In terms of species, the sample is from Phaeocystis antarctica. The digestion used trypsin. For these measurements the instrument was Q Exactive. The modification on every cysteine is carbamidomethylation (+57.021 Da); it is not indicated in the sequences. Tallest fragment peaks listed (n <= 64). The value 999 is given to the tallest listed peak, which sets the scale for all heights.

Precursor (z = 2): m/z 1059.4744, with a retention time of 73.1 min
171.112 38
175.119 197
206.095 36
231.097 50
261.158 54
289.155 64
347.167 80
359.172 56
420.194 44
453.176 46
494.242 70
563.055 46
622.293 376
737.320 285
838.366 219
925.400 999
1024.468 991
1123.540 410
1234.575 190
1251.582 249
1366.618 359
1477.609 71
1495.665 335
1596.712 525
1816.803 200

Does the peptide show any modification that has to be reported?
No.

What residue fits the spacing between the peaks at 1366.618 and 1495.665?
They sit 129.047 apart, and that matches glutamate (E) (residue mass 129.043).

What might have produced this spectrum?
GIMGYTEDQVVSTDFQGDR
Probability correct: 0.99

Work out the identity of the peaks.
[(175.119, "y1"), (347.167, "y3"), (622.293, "y5"), (737.320, "y6"), (838.366, "y7"), (925.400, "y8"), (1024.468, "y9"), (1123.540, "y10"), (1251.582, "y11"), (1366.618, "y12"), (1495.665, "y13"), (1596.712, "y14"), (1816.803, "y16"), (171.112, "b2"), (359.172, "b4"), (1234.575, "y11-NH3"), (231.097, "TE internal"), (453.176, "MGYT internal")]

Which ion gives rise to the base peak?
Ion y8 is the peak at m/z 925.400: the last 8 residues (STDFQGDR), charge 1+.

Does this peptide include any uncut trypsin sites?
No missed sites.